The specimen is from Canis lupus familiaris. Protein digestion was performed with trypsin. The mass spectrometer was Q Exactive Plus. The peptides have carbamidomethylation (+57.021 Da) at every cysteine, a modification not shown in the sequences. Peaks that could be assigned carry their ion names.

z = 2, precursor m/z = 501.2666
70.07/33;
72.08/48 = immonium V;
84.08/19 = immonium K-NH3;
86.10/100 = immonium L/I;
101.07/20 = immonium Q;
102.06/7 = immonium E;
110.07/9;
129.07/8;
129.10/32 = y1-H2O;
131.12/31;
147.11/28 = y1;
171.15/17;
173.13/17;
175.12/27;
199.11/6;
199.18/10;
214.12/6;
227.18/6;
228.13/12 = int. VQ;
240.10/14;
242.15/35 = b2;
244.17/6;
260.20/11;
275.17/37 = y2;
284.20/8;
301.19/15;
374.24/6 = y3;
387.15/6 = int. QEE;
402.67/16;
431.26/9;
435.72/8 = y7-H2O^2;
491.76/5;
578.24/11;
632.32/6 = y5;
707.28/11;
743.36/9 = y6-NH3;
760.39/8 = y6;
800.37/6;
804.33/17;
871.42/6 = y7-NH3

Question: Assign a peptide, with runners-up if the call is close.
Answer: LQQEEVQK
Estimated confidence: 99%

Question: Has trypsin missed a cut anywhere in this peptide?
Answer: Zero missed sites.

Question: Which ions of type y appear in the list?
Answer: y1, y2, y3, y5 and y6.

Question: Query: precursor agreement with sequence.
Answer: The mass error is -0.3 ppm, as the calculated m/z is 501.2667.

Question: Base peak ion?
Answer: For m/z 86.10, the assignment is immonium L/I: the immonium ion of leucine or isoleucine.